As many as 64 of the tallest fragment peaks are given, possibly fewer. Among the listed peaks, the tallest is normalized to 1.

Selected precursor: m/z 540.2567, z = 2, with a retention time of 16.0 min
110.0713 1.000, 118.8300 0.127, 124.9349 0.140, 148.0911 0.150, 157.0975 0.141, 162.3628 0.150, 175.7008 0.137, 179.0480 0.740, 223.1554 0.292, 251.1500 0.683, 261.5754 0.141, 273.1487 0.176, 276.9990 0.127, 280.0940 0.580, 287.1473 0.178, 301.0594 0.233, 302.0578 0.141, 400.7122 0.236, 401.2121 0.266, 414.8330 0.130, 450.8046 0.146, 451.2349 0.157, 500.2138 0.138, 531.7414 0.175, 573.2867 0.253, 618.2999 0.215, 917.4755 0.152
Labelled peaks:
y1 179.0480
y2 280.0940
b2 251.1500
b5 573.2867
b5^2 287.1473
b7^2 400.7122
b8^2 451.2349
a2 223.1554
p-NH3^2 531.7414
H immonium 110.0713
Peptide: HLQGHLNTC[Carbamidomethyl]
P(correct): 95%
Mods: carbamidomethylation on C9
Backbone bonds with an ion: 4 of 8
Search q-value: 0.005
Organism: Homo sapiens
Specificity: one end was not made by the enzyme
Order taken from the database: H1-L2, Q3-H5, L6-N7

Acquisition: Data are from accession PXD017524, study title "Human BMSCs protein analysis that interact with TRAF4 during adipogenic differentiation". Organism: Homo sapiens. Recorded for this sample: material: bone marrow mesenchymal stem cells; medium: adipogenic medium; treatment: TRAF4 co-immunoprecipitation; extract: TRAF4 pull-down, SDS-PAGE gel bands. For digestion, trypsin was used. Measured on Q Exactive.